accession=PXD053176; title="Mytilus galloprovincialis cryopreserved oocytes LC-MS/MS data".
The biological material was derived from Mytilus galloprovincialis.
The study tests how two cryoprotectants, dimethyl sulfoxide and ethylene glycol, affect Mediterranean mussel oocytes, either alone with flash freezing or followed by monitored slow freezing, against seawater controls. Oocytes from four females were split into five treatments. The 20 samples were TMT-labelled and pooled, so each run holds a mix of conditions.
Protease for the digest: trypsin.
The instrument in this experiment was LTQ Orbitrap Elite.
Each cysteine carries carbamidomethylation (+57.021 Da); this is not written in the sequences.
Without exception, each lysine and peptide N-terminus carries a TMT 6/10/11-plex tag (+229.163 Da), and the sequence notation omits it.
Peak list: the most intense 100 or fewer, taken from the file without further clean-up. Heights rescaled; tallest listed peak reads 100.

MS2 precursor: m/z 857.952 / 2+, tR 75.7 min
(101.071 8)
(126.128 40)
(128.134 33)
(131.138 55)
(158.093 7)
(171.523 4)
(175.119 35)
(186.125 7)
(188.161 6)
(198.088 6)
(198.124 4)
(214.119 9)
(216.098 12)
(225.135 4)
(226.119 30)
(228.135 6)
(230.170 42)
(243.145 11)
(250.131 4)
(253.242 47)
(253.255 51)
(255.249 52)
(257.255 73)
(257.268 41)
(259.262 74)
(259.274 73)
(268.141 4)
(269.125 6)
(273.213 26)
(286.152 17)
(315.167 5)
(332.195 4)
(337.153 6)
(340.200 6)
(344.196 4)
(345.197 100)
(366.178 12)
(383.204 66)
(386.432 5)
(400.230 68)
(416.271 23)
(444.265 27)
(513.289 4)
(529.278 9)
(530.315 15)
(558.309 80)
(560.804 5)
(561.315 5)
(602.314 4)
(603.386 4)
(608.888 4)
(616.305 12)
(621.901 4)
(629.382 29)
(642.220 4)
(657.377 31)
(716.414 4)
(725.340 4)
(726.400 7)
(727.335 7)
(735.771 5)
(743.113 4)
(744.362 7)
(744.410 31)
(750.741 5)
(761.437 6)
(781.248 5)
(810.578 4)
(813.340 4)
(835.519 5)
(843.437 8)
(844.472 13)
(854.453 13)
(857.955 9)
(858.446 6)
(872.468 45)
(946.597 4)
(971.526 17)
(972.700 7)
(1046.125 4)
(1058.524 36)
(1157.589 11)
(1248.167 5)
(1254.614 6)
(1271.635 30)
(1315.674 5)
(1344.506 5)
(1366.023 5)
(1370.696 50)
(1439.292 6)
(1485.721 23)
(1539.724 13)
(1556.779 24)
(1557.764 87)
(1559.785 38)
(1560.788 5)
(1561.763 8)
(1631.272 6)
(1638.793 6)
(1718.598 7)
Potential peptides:
1. DVNVSQVQSEPQR, confident
Formula: C68[13C]4H120N21[15N]O26; Theoretical neutral mass: 1713.8849 Da; Explained intensity: 55%; Bond coverage: 11 of 12; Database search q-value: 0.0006; Taxon: Mytilus galloprovincialis; Residues the ladder does not order: P11-Q12
Interpreted peaks:
  101.071 imm Q
  126.128 reporter ion
  128.134 reporter ion
  131.138 reporter ion
  158.093 y1-NH3+
  175.119 y1+
  186.125 internal-VN-CO
  198.088 internal-SQ-H2O
  198.124 internal-PQ-CO
  214.119 internal-VN
  216.098 internal-SQ
  226.119 internal-PQ
  228.135 internal-QV
  230.170 tag ion
  286.152 y2-NH3+
  315.167 internal-VSQ
  345.197 b1+
  383.204 y3-NH3+
  400.230 y3+
  416.271 a2+
  444.265 b2+
  529.278 y4+
  530.315 a3+
  558.309 b3+
  616.305 y5+
  629.382 a4+
  657.377 b4+
  716.414 a5+
  726.400 b5-H2O+
  727.335 y6-NH3+
  744.362 y6+
  744.410 b5+
  843.437 y7+
  844.472 a6+
  854.453 b6-H2O+
  857.955 parent++
  872.468 b6+
  1058.524 y9+
  1157.589 y10+
  1254.614 y11-NH3+
  1271.635 y11+
  1315.674 b10+
  1370.696 y12+